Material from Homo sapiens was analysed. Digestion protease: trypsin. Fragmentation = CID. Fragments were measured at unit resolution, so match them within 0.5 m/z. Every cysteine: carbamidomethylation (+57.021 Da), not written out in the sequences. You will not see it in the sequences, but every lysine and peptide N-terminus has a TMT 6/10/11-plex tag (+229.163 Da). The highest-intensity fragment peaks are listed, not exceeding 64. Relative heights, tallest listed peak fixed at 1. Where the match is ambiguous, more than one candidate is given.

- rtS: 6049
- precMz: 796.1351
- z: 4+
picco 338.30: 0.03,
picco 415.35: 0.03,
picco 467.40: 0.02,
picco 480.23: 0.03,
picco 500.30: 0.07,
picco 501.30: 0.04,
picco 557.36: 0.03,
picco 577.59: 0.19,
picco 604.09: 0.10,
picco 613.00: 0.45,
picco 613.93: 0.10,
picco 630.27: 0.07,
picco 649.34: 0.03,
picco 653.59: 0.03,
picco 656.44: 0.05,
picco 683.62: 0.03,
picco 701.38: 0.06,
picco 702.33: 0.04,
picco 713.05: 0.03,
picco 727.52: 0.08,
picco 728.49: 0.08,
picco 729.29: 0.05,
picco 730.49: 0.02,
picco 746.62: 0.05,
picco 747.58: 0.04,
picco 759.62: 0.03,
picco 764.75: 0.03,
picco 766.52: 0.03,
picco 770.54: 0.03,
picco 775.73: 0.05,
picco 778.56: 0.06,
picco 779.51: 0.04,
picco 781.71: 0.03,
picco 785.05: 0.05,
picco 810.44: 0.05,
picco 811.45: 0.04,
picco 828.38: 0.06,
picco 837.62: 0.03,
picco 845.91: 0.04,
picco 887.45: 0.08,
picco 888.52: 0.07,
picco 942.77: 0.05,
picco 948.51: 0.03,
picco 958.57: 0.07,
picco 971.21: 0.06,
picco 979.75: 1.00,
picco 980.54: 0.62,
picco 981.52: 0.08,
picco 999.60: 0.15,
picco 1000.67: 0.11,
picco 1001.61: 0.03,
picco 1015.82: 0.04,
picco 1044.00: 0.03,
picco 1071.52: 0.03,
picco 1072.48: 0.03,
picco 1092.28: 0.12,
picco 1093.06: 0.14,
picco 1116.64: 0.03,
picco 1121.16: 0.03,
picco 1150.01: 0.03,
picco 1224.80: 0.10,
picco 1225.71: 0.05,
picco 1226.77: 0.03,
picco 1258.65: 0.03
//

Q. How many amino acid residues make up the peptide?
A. The peptide has 29 residues.

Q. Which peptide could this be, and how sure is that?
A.
#1 QAQVATGGGPGAPPGSQPDYSAAWAEYYR [almost certain, 99%]

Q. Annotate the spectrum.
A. 338.30 is y2 +YR; 630.27 is y4 +EY; 701.38 is y5 +A; 887.45 is y6 +W; 958.57 is y7 +A; 1116.64 is y9 +SA; 979.75 is y17++; 1092.28 is y20++ +PGA; 557.36 is b3 +QAQ; 656.44 is b4 +V; 727.52 is b5 +A; 999.60 is b9; 577.59 is b11++ +PG; 1224.80 is b12 +A; 613.00 is b12++; 1000.67 is b9 13C; 1225.71 is b12 13C